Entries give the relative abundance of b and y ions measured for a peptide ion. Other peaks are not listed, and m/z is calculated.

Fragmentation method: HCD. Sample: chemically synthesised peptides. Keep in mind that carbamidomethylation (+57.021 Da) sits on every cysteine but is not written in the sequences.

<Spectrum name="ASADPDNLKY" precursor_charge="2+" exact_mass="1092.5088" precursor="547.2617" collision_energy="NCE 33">
<mz>749.383 159.076 375.195 310.176 864.410 345.140 935.447 182.081 537.303 432.709 652.330 1022.479 423.260 230.114 784.347 671.263</mz>
<height>100 67 41 25 21 20 17 11 11 7 7 7 6 4 2 1</height>
<ion>"y6" "b2" "y6²⁺" "y2" "y7" "b4" "y8" "y1" "y4" "y7²⁺" "y5" "y9" "y3" "b3" "b8" "b7"</ion>
</Spectrum>

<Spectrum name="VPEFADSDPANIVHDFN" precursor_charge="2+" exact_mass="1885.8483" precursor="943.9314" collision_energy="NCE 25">
<mz>894.397 1026.500 861.362 877.905 532.215 804.370 631.283 326.171 659.304 746.857 544.277 1343.586 473.239 1228.559 1414.623 197.128 1355.648 1141.527 1256.579 744.367 1561.692 746.336 858.410 1143.495 781.350 1690.734 1029.452 845.871 929.448 280.129 395.156 513.754</mz>
<height>100 82 70 57 54 54 27 24 24 22 20 19 18 17 17 16 14 13 13 9 9 8 8 7 6 6 5 4 3 2 2 1</height>
<ion>"y16²⁺" "y9" "b8" "b16²⁺" "y4" "b15²⁺" "y5" "b3" "b6" "b14²⁺" "b5" "y12" "b4" "y11" "y13" "b2" "b13" "y10" "b12" "y6" "y14" "b7" "y7" "b11" "y14²⁺" "y15" "b10" "y15²⁺" "y8" "y2" "y3" "y9²⁺"</ion>
</Spectrum>

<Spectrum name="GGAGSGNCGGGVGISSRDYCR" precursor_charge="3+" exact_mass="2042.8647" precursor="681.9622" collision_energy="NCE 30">
<mz>692.325 857.873 772.341 901.389 829.362 929.900 663.815 557.259 635.304 186.087 330.141 472.206 498.213 243.109 606.793 773.837 387.162 965.418 175.119 661.236 115.050 501.205 168.078 428.690 528.748</mz>
<height>100 86 75 43 36 34 26 22 13 10 10 10 10 9 7 6 5 4 3 3 2 2 1 1 1</height>
<ion>"y13²⁺" "y16²⁺" "y14²⁺" "y17²⁺" "y15²⁺" "y18²⁺" "y12²⁺" "y9²⁺" "y11²⁺" "b3" "b5" "y7²⁺" "y3" "b4" "y10²⁺" "b18²⁺" "b6" "y19²⁺" "y1" "b8" "b2" "b7" "y2²⁺" "y6²⁺" "y8²⁺"</ion>
</Spectrum>